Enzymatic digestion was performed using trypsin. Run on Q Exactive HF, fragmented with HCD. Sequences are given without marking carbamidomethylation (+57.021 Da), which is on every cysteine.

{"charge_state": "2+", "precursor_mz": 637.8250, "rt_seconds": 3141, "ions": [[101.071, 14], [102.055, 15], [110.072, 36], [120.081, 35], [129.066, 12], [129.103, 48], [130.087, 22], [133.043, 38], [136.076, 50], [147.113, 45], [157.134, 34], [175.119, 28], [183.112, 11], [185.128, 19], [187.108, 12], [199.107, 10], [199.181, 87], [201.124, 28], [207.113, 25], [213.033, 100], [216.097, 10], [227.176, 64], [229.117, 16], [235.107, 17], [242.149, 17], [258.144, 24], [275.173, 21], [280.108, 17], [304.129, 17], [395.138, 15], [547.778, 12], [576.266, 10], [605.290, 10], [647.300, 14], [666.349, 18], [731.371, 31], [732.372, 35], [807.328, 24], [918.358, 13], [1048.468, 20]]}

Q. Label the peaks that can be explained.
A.
mz,ion
147.11,y1 +K
275.17,y2 +Q
576.27,y5 +ADD
647.30,y6 +A
807.33,y7 +C
1048.47,y9 +IQ
227.18,b2 +II
129.10,y1-H2O
130.09,y1-NH3
258.14,y2-NH3
918.36,y8-NH3
199.18,a2
101.07,immonium Q
133.04,immonium C(cam)

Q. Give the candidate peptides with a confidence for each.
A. IIIQCAADDQK (prob. 0.99)

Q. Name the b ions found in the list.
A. b2.

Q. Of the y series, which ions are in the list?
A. y1, y2, y5, y6, y7 and y9.

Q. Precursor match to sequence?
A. Error in ppm: +1.4 (calculated m/z 637.8241).